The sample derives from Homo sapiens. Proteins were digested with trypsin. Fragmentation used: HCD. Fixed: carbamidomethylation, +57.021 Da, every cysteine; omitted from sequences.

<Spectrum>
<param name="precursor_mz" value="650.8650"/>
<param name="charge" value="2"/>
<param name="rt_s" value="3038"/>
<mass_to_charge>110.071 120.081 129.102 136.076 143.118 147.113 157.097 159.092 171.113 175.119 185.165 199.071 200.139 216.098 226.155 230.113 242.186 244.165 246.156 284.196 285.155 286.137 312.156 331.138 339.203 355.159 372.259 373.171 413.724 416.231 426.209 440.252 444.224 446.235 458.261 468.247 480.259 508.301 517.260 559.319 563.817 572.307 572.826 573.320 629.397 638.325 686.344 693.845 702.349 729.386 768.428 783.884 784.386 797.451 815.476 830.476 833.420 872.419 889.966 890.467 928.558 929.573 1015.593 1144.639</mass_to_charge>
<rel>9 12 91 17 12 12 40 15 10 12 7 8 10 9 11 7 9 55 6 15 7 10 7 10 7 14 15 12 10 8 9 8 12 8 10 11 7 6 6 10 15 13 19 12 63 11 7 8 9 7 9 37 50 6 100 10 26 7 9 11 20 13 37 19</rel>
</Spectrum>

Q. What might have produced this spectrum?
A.
* GVQ(deam)SLWGSLKPK	0.99

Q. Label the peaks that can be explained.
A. 815.48 -> y(7), 129.10 -> a(2), 629.40 -> y(6), 244.17 -> y(2), 157.10 -> b(2), 1015.59 -> y(9), 928.56 -> y(8), 572.83 -> y(10)(2+), 1144.64 -> y(10), 159.09 -> Imm-W, 563.82 -> y(10)-18(2+), 372.26 -> y(3), 355.16 -> b(4)-18, 147.11 -> y(1), 373.17 -> b(4), 444.22 -> SLWG internal, 468.25 -> b(5)-18, 226.16 -> y(2)-18, 286.14 -> b(3), 331.14 -> WGS internal, 242.19 -> LK internal, 508.30 -> y(9)(2+)

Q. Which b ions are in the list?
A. b2, b3 and b4.

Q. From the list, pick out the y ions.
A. y1, y2, y3, y6, y7, y8, y9 and y10.

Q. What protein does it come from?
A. Amyloid beta precursor protein binding family B member 1 (APBB1, O00213), residues 692 to 703.

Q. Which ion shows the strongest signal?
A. m/z 815.476 represents y(7), namely the last 7 residues (WGSLKPK), charge 1+.